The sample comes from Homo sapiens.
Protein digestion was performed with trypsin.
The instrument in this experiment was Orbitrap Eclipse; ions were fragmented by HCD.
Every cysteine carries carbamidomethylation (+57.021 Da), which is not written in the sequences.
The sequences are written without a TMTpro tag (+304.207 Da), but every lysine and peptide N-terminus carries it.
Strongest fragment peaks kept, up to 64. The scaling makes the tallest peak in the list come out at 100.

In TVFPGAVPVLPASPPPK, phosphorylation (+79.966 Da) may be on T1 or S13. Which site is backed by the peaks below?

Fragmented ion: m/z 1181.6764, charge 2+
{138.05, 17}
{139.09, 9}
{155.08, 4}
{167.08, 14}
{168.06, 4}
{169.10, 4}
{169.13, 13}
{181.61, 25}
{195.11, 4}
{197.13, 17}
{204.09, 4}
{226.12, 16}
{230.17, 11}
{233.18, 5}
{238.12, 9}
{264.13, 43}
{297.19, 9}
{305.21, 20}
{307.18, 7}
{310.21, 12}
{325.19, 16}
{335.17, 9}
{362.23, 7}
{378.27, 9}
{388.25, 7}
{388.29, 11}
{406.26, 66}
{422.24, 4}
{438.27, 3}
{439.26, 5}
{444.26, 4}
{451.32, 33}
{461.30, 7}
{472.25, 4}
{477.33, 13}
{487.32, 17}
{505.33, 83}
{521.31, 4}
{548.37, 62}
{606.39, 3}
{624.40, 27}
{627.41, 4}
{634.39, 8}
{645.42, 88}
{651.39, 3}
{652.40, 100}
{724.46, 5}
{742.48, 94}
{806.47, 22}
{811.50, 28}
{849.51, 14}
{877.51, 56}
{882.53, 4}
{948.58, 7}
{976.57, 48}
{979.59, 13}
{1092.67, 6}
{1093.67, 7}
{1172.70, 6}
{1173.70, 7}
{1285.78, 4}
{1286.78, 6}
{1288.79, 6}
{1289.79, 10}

On the basis of b1 at 406.26, b2 at 505.33 and b3 at 652.40, the site that fits is S13, not T1. Assigned site S13: TVFPGAVPVLPAS[Phospho]PPPK.

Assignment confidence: 0.99
Assigned peaks:
155.08  int PG
169.10  int PA
169.13  int VP-CO
195.11  int PP
197.13  int VP
226.12  int PGA
305.21  cleaved tag
310.21  int PVL
325.19  int PGAV
378.27  a1
406.26  b1
422.24  int PGAVP
451.32  y1
477.33  a2
487.32  b2-H2O
505.33  b2
521.31  int PGAVPV
548.37  y2
624.40  a3
627.41  y3-H2O
634.39  b3-H2O
645.42  y3
652.40  b3
724.46  y4-H2O
742.48  y4
806.47  b5
811.50  y5-H3PO4
849.51  a6
877.51  b6
882.53  y6-H3PO4
948.58  a7
976.57  b7
979.59  y7-H3PO4
1092.67  y8-H3PO4
1093.67  y8-H3PO4 M+1
1172.70  b9
1173.70  b9 M+1
1285.78  b10
1286.78  b10 M+1
1288.79  y10-H3PO4
1289.79  y10-H3PO4 M+1